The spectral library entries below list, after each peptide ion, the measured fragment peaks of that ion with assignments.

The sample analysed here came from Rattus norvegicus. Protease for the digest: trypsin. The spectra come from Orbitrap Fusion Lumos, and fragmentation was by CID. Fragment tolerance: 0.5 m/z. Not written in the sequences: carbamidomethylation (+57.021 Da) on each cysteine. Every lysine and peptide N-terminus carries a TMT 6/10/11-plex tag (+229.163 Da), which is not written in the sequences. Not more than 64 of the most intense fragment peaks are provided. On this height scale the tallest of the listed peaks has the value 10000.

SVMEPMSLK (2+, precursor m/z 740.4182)
m/z 230.22: 1263
m/z 317.20: 1353 b1+
m/z 376.26: 1711 y1+
m/z 388.32: 563 a2+
m/z 416.19: 1498 b2+
m/z 468.92: 574
m/z 489.37: 758 y2+
m/z 547.32: 2046 b3+
m/z 560.30: 658
m/z 576.43: 1034 y3+
m/z 619.74: 1005
m/z 623.20: 855
m/z 648.38: 1370 a4+
m/z 659.41: 1213
m/z 676.32: 8271 b4+
m/z 686.42: 796
m/z 693.65: 687
m/z 695.82: 3062
m/z 704.95: 656
m/z 707.49: 1083 y4+
m/z 708.65: 2700
m/z 711.25: 971
m/z 713.32: 610
m/z 716.47: 582
m/z 718.30: 817
m/z 719.28: 2915
m/z 722.06: 775
m/z 723.15: 649
m/z 724.55: 1625
m/z 725.41: 867
m/z 727.79: 1415
m/z 729.17: 591
m/z 731.37: 3750 precursor-H2O++
m/z 732.07: 676
m/z 734.36: 1273
m/z 771.57: 587
m/z 780.36: 1697
m/z 781.00: 1541
m/z 800.14: 671
m/z 804.52: 10000 y5+
m/z 830.18: 959
m/z 831.93: 686
m/z 874.58: 879
m/z 886.59: 1337
m/z 887.48: 721
m/z 895.25: 601
m/z 904.43: 1077 b6+
m/z 922.75: 702
m/z 933.50: 1875 y6+
m/z 934.50: 847 y6+ iso1
m/z 986.66: 621
m/z 991.46: 1031 b7+
m/z 1031.01: 1851
m/z 1031.81: 3589
m/z 1032.74: 1509
m/z 1064.56: 3621 y7+
m/z 1104.58: 891 b8+
m/z 1163.63: 1094 y8+
m/z 1250.66: 1453
m/z 1321.76: 1509
m/z 1322.82: 1530
m/z 1323.72: 2416
m/z 1324.72: 1263
m/z 1325.80: 1577
Reliability: very high

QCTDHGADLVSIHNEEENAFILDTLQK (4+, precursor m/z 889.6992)
m/z 376.27: 1304 y1+
m/z 486.33: 443 y2-H2O+
m/z 487.35: 574 y2-NH3+
m/z 504.34: 3438 y2+
m/z 505.35: 411 y2+ iso1
m/z 617.41: 820 y3+
m/z 718.48: 574 y4+
m/z 750.88: 368
m/z 755.79: 445
m/z 760.50: 830 b18+++
m/z 762.79: 635
m/z 774.86: 418
m/z 784.15: 4011 b19+++
m/z 785.05: 579
m/z 815.43: 695 y5-H2O+
m/z 823.91: 906
m/z 833.30: 4473 y5+ or b20+++
m/z 834.50: 590
m/z 835.96: 428
m/z 853.48: 405
m/z 857.48: 629
m/z 858.54: 436
m/z 861.60: 479
m/z 862.86: 929
m/z 868.87: 430
m/z 869.89: 621
m/z 870.98: 3125 b21+++
m/z 872.14: 515
m/z 873.47: 1417
m/z 874.52: 392
m/z 878.47: 898
m/z 880.82: 1464
m/z 908.25: 549
m/z 908.90: 524
m/z 928.52: 884 b6+ or y6-H2O+
m/z 929.32: 467
m/z 946.90: 3931 y14++ or b23+++
m/z 947.68: 635
m/z 950.53: 450
m/z 965.87: 480
m/z 974.62: 5933
m/z 975.41: 867
m/z 980.71: 5562 b24+++
m/z 981.71: 524
m/z 989.45: 429
m/z 1003.85: 516
m/z 1008.93: 398
m/z 1012.37: 10000
m/z 1013.44: 665
m/z 1018.35: 2483 b16++ or b25+++
m/z 1054.98: 407
m/z 1055.76: 392
m/z 1061.05: 6641 b26+++
m/z 1061.70: 688
m/z 1062.58: 422
m/z 1077.55: 397
m/z 1082.82: 503
m/z 1133.21: 467
m/z 1140.02: 565 b18++
m/z 1140.73: 414
m/z 1175.71: 588 b19++
m/z 1249.35: 1354 b20++
m/z 1305.83: 1115 b21++ or y21-H2O++
m/z 1362.42: 456 b22++
Reliability: very high